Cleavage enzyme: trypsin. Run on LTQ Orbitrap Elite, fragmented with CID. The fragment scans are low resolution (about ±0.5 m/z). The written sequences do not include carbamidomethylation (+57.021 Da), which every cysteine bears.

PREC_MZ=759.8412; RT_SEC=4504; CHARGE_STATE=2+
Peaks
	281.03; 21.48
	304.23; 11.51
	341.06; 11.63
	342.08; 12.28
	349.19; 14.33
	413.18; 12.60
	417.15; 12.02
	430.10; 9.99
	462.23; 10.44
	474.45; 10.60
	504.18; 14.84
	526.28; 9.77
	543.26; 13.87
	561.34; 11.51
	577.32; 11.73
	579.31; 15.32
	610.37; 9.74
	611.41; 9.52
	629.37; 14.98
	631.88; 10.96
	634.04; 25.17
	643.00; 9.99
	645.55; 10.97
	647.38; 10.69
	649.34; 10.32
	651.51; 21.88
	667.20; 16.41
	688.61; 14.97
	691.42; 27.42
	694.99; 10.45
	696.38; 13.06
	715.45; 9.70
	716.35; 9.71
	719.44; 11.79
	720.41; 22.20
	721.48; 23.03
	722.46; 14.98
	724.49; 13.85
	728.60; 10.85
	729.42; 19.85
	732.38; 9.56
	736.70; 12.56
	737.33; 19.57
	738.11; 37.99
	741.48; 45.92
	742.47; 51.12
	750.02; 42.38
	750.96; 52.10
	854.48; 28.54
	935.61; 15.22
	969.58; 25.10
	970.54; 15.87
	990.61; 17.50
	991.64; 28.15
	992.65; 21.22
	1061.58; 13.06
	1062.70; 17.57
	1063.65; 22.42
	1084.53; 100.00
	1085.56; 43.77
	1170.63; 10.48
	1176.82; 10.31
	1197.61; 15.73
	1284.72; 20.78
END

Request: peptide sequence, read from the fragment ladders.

Converting the precursor at m/z 759.8412 (2+) to neutral mass gives 1517.668 Da.

y ions, from the C-terminus, starting at water plus a proton (19.018):
y? 349.19: +330.17 = a stretch that the mass alone does not identify
y? 462.23: +113.04 = L/I
y? 577.32: +115.09 = D
y? 691.42: +114.10 = N
y? 854.48: +163.06 = Y
y? 969.58: +115.10 = D
y? 1084.53: +114.95 = D
y? 1197.61: +113.08 = L/I
y? 1284.72: +87.11 = S
How far from the last y ion to MH+? 233.96 = a gap that may be A + Y, or F + S, or H + P, or M(+15.99) + S (this step gives no order)

From these steps alone: [233.96]SLDDYNDL[330.17]. Mass does not tell L from I, so L stands for either.

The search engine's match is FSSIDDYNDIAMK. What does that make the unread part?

Gap 233.96 -> FS (234.100)
Gap 330.17 -> AMK (330.173)
The whole peptide comes to 1517.671 Da, against 1517.668 measured.

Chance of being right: 0.99
What each peak is:
- 349.19: y3
- 462.23: y4
- 577.32: y5
- 691.42: y6
- 854.48: y7
- 969.58: y8
- 1084.53: y9
- 1197.61: y10
- 1284.72: y11
- 643.00: y11^2
- 1170.63: b10
- 304.23: b3-H2O
- 647.38: b6-H2O
- 750.96: p-H2O^2
- 970.54: y8+i
- 1085.56: y9+i